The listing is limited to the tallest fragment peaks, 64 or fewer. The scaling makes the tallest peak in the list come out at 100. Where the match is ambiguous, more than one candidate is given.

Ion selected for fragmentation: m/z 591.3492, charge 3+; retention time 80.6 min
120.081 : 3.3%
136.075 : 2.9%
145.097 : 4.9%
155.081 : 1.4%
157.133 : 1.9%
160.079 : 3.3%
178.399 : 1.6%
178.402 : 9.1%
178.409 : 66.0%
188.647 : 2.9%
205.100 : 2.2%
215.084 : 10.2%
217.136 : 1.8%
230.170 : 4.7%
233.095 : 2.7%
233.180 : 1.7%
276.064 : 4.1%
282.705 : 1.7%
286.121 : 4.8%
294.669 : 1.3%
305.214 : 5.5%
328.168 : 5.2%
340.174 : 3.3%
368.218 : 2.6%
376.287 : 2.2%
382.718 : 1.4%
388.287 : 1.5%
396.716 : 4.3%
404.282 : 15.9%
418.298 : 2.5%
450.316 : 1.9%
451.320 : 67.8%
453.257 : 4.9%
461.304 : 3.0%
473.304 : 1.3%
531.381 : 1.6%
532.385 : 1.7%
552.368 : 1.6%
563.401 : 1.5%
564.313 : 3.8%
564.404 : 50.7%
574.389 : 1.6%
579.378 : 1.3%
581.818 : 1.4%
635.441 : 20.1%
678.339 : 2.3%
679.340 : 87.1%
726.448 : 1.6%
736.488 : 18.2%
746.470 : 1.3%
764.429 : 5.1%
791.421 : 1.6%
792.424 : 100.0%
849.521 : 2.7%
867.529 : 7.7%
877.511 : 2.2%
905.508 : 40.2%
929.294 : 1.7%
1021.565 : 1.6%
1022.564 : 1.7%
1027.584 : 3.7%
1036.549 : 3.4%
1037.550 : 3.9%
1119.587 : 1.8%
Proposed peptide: (tmtpro)-VC(cam)DLIMTAIK(tmtpro)
How sure: confident, 99%
Modifications: a TMTpro tag on the N-terminus, carbamidomethylation on C2 and a TMTpro tag on K10
Chemical formula: C66[13C]14H140N14[15N]4O21S2
Theoretical neutral mass: 1771.0233 Da
Cleavages seen: 9 of 9
From protein: E3 ubiquitin-protein ligase HUWE1 (HUWE1, Q7Z6Z7)
Protein's organism: Homo sapiens
Observed mass: 1771.026 Da
Explained peaks:
120.081 : 3.3% [?]
136.075 : 2.9% [?]
145.097 : 4.9% [?]
155.081 : 1.4% [?]
157.133 : 1.9% [?]
160.079 : 3.3% [?]
178.399 : 1.6% [?]
178.402 : 9.1% [?]
178.409 : 66.0% [?]
188.647 : 2.9% [?]
205.100 : 2.2% [internal MT-CO]
215.084 : 10.2% [internal MT-H2O]
217.136 : 1.8% [?]
230.170 : 4.7% [?]
233.095 : 2.7% [internal MT]
233.180 : 1.7% [?]
276.064 : 4.1% [internal C(cam)D]
282.705 : 1.7% [y2²⁺]
286.121 : 4.8% [?]
294.669 : 1.3% [?]
305.214 : 5.5% [whole tag]
328.168 : 5.2% [?]
340.174 : 3.3% [?]
368.218 : 2.6% [?]
376.287 : 2.2% [a1]
382.718 : 1.4% [?]
388.287 : 1.5% [?]
396.716 : 4.3% [?]
404.282 : 15.9% [b1]
418.298 : 2.5% [?]
450.316 : 1.9% [?]
451.320 : 67.8% [y1]
453.257 : 4.9% [?]
461.304 : 3.0% [?]
473.304 : 1.3% [?]
531.381 : 1.6% [?]
532.385 : 1.7% [?]
552.368 : 1.6% [?]
563.401 : 1.5% [?]
564.313 : 3.8% [b2]
564.404 : 50.7% [y2]
574.389 : 1.6% [?]
579.378 : 1.3% [?]
581.818 : 1.4% [?]
635.441 : 20.1% [y3]
678.339 : 2.3% [?]
679.340 : 87.1% [b3]
726.448 : 1.6% [?]
736.488 : 18.2% [y4]
746.470 : 1.3% [?]
764.429 : 5.1% [a4]
791.421 : 1.6% [?]
792.424 : 100.0% [b4]
849.521 : 2.7% [y5-H2O]
867.529 : 7.7% [y5]
877.511 : 2.2% [a5]
905.508 : 40.2% [b5]
929.294 : 1.7% [?]
1021.565 : 1.6% [?]
1022.564 : 1.7% [?]
1027.584 : 3.7% [?]
1036.549 : 3.4% [b6]
1037.550 : 3.9% [b6 M+1]
1119.587 : 1.8% [b7-H2O]

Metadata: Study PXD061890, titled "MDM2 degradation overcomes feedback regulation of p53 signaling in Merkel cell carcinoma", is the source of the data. Sample organism: Homo sapiens. The protein sample was treated with trypsin for digestion. The spectra come from Orbitrap Fusion Lumos, and fragmentation was by HCD.